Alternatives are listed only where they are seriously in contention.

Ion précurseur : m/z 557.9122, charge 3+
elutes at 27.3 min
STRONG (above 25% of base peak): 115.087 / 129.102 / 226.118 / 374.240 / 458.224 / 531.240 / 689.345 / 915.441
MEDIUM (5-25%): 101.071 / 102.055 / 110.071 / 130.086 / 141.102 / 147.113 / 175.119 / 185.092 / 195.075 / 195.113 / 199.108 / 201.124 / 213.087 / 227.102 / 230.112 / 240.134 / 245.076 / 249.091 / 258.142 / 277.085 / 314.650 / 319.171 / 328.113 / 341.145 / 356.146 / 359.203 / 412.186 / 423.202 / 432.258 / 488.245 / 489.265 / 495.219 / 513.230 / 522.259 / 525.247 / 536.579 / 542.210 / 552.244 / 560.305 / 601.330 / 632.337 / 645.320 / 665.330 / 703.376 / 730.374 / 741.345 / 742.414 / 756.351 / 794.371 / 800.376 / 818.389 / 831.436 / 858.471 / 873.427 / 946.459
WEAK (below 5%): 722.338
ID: M[+15.9949]EDETQKELETM[+15.9949]R
Confidence: 0.90
Modified residues: oxidation on M1 and oxidation on M12; Mass error: +1.2 ppm; Intensity explained: 22%; Bonds covered: 6 of 12; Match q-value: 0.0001; From protein: Phosphatidylinositol transfer protein beta isoform (PITPNB, P48739); Position in protein: 246-258
Annotated peaks: 601.330 [y5-64], 730.374 [y6-64], 175.119 [y1], 665.330 [y5], 552.244 [y4], 488.245 [y4-64], 101.071 [imm. Q], 102.055 [imm. E], 794.371 [y6], 213.087 [b2-64], 423.202 [y3], 359.203 [y3-64], 249.091 [a2], 858.471 [y7-64], 277.085 [b2], 328.113 [b3-64], 536.579 [prec-64(3+)]

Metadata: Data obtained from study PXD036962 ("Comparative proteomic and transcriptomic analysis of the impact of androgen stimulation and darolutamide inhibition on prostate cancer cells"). The analysed material came from Homo sapiens. Sample details: strain: VCaP; material: prostate cancer cell line. The sample was digested using trypsin. Precursors were fragmented using HCD; instrument: Q Exactive Plus.